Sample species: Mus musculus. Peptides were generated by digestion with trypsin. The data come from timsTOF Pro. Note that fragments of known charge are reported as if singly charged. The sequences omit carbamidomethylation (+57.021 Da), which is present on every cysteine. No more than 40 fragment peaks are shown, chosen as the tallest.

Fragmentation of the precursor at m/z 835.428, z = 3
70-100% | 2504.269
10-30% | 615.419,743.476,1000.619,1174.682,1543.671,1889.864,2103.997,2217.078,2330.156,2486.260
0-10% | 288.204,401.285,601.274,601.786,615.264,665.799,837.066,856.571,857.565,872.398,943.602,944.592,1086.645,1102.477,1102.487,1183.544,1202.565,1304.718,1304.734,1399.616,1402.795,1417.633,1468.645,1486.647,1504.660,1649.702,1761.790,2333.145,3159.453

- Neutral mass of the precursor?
  2503.262 Da [(m/z − 1.00728) × 3].

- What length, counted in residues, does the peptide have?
  It contains 23 residues.

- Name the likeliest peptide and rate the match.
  {"GHAYSVTGAEEVESSGSLQK(+86.04)LIR": "90%"}

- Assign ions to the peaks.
  288.204 = y2, 401.285 = y3, 601.274 = b12++, 615.419 = y4, 665.799 = b13++, 743.476 = y5, 856.571 = y6, 872.398 = b18-H2O++, 943.602 = y7, 1000.619 = y8, 1102.477 = b11, 1174.682 = y10, 1183.544 = b12-H2O, 1399.616 = b14-H2O, 1402.795 = y12, 1417.633 = b14, 1486.647 = b15-H2O, 1504.660 = b15, 1543.671 = b16-H2O, 1761.790 = b18, 1889.864 = b19, 2103.997 = b20, 2217.078 = b21, 2330.156 = b22, 2504.269 = prec

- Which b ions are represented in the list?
  b11, b12, b13, b14, b15, b18, b19, b20, b21 and b22.

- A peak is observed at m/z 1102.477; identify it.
  Identity of m/z 1102.477: b11 - the first 11 residues (GHAYSVTGAEE), charge 1+.

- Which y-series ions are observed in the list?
  y2, y3, y4, y5, y6, y7, y8, y10 and y12.

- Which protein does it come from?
  Calpain-2 catalytic subunit (Capn2, O08529), residues 261 to 283 (shared; other genes: 1).